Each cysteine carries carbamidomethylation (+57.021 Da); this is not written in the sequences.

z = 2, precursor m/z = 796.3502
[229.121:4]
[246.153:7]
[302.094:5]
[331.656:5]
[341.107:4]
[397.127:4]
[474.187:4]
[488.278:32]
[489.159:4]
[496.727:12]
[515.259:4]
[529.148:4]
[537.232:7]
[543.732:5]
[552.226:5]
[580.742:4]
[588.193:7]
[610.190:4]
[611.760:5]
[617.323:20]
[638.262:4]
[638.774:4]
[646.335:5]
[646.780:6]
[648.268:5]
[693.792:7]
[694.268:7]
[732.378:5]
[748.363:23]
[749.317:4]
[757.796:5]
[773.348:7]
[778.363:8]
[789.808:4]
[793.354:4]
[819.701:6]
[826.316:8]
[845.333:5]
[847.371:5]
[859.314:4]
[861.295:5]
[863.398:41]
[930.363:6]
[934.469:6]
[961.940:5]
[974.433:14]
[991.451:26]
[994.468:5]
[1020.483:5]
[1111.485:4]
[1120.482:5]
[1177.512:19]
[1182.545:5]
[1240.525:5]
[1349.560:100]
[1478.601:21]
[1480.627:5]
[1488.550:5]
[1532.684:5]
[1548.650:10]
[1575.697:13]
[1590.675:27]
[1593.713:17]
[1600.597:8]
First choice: IEGDGEQDMEEIAR
Conf.: confident, 99%
Mods: none; Formula: C63H102N18O28S; Theoretical neutral mass: 1590.6832 Da; Precursor mass error: +1.7 ppm; Share of listed intensity explained: 52%; Backbone bonds with an ion: 11 of 13; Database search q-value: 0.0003; Precursor neutral mass: 1590.686 Da
Peak annotations:
| m/z | ion |
|---|---|
| 1349.560 | y12 |
| 863.398 | y7 |
| 488.278 | y4 |
| 991.451 | y8 |
| 748.363 | y6 |
| 1478.601 | y13 |
| 617.323 | y5 |
| 1177.512 | y10 |
| 974.433 | y8-NH3 |
| 826.316 | b8-H2O |
| 246.153 | y2 |
| 646.780 | y11^2+ |
| 1120.482 | y9 |
| 580.742 | y10-NH3^2+ |
| 638.262 | y11-NH3^2+ |

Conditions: The sample comes from Mus musculus. Recorded for this sample: material: sperm from caudal epididymis; time: 8 weeks old; multiplexed genotypes: Tmem232 knockout and wild type. Proteolytic enzyme: trypsin. The instrument used was timsTOF Pro. The software merged each recognised isotope cluster into one peak at charge 1.